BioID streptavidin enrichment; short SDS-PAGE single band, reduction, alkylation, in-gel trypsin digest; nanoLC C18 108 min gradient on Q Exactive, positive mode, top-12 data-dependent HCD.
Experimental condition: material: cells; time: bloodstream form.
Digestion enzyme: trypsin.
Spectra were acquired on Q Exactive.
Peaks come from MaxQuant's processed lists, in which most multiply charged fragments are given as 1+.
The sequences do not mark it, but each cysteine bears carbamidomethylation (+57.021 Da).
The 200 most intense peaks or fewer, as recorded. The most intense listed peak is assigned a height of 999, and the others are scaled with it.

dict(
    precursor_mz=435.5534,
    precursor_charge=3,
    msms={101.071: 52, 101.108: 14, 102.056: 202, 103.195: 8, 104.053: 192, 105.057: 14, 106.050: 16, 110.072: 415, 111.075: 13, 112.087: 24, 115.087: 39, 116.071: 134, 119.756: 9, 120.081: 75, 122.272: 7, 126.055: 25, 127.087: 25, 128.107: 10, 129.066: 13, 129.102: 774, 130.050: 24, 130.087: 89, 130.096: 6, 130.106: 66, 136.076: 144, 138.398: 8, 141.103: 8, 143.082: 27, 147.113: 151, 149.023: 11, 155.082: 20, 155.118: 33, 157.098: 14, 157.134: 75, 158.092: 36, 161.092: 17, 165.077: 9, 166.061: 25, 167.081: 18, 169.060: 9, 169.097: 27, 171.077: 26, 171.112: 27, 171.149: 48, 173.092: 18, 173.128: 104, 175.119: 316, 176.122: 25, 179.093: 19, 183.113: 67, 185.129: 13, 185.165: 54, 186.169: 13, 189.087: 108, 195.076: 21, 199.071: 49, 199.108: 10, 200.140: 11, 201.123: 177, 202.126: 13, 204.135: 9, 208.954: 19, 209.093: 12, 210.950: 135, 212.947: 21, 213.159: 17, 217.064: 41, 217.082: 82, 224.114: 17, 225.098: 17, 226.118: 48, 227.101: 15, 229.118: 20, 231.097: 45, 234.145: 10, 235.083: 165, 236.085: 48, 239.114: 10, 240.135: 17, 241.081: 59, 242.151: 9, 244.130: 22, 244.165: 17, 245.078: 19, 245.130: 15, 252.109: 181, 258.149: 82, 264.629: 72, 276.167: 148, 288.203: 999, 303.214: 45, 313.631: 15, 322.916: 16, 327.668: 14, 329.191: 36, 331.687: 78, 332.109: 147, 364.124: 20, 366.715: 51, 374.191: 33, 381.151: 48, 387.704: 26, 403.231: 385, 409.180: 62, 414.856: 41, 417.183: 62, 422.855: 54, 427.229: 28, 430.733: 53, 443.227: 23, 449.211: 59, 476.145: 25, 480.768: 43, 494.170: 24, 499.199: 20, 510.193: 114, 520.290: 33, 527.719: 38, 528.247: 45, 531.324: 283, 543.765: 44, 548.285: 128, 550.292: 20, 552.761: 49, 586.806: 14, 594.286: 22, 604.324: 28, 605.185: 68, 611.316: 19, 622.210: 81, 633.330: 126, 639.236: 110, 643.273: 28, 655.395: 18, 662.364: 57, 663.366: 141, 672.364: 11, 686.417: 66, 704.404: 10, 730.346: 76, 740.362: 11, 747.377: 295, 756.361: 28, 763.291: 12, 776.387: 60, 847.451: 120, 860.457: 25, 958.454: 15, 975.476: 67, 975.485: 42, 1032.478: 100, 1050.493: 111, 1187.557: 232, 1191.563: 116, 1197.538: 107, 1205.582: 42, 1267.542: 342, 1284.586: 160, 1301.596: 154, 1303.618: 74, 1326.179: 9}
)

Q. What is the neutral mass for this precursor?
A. The m/z less the proton mass (1.00728), all multiplied by 3, is 1303.638 Da.

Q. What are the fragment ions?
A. 101.108 = Imm-K; 102.056 = Imm-E; 112.087 = Imm-R-NH3; 158.092 = y1-NH3; 173.128 = a2; 175.119 = y1; 176.122 = y1 13C; 183.113 = b2-H2O; 201.123 = b2; 202.126 = b2 13C; 303.214 = y2; 374.191 = y6++; 430.733 = y7++; 543.765 = y9-H2O++; 633.330 = y5; 730.346 = y6-NH3; 747.377 = y6; 860.457 = y7; 958.454 = y8-NH3; 975.485 = y8; 1191.563 = y10

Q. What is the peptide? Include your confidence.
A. LSEDINSNEKR, probability 99%

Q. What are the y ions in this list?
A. y1, y2, y5, y6, y7, y8 and y10.

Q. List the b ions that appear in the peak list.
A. b2.